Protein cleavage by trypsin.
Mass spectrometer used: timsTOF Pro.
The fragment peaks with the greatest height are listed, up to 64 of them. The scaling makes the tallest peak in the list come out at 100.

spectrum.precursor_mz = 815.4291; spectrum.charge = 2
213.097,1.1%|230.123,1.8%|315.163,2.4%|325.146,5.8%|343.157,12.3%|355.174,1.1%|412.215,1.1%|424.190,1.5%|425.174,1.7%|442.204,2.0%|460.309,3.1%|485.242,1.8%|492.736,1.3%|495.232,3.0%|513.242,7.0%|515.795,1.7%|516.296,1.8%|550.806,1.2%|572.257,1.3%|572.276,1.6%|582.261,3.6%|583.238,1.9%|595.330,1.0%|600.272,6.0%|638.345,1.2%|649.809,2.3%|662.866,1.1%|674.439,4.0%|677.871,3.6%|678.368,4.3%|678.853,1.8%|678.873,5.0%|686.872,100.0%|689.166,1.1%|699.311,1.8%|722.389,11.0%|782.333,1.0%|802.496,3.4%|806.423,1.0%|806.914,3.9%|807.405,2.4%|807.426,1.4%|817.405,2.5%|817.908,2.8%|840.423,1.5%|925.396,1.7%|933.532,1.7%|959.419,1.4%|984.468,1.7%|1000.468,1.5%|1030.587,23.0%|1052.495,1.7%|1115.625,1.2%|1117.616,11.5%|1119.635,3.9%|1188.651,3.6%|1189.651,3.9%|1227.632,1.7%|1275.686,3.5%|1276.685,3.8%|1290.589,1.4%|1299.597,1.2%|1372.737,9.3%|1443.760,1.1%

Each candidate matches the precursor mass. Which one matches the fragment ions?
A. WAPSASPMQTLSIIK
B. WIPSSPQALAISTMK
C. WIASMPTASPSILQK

A, i.e. WAPSASPMQTLSIIK.

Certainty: confident
Fragment matches:
int PSAS 343.157
b3 355.174
b4-H2O 424.190
b4 442.204
y4 460.309
a5 485.242
b5-H2O 495.232
b5 513.242
y9++ 515.795
y9++ 13C 516.296
y10-NH3++ 550.806
a6 572.276
b6-H2O 582.261
b6 600.272
y12++ 638.345
y6 674.439
y13-H2O++ 677.871
y13-H2O++ 13C 678.368
y13-H2O++ 13C2 678.873
y13++ 686.872
y14++ 722.389
y7 802.496
precursor-H2O++ 806.423
precursor-NH3++ 806.914
y8 933.532
y9 1030.587
y10 1117.616
y11 1188.651
y11 13C 1189.651
y12 1275.686
y12 13C 1276.685
y13 1372.737
y14 1443.760